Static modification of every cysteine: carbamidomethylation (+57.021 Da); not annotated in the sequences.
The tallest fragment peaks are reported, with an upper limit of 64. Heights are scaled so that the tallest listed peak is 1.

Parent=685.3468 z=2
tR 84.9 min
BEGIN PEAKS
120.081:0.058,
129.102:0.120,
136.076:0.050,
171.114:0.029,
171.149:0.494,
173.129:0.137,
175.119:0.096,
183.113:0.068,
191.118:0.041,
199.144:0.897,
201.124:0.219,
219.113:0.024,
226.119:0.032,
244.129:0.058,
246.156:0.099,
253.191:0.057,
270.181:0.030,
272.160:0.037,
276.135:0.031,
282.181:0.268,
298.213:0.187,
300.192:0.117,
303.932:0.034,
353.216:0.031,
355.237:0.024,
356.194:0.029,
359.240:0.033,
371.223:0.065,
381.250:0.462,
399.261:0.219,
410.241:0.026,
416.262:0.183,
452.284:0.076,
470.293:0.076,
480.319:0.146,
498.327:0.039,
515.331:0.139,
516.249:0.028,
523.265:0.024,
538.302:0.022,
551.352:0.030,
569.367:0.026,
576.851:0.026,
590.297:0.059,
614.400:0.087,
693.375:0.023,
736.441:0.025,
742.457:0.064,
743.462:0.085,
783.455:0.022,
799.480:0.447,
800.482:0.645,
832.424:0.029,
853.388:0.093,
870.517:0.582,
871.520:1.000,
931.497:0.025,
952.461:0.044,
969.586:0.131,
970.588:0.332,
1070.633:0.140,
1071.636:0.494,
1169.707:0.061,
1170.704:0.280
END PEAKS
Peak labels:
590.30 → y5
832.42 → y7
931.50 → y8
219.11 → b2
276.14 → b3
129.10 → y1-H2O
191.12 → a2
120.08 → immonium F
136.08 → immonium Y
Peptide: AFGYVEIPCVSK, probability 70%
Precursor neutral mass: 1368.679 Da
Probable second peptide in the scan: VVVTVAGQVVGLAR (2+, m/z 684.42): y1 175.12, b2 199.14, y2 246.16, b3 298.21, y3 359.24, b4 399.26, y4 416.26, b5 498.33, y5 515.33, b6 569.37, y6 614.40, y7 742.46, y8 799.48, y9 870.52, y10 969.59, y11 1070.63, y12 1169.71

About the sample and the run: Sampled organism(s): Mus musculus. Conditions of this sample: genotype: wild type; health: healthy. Protease used: trypsin. Instrument used: Q Exactive HF-X. Fragmentation used: HCD.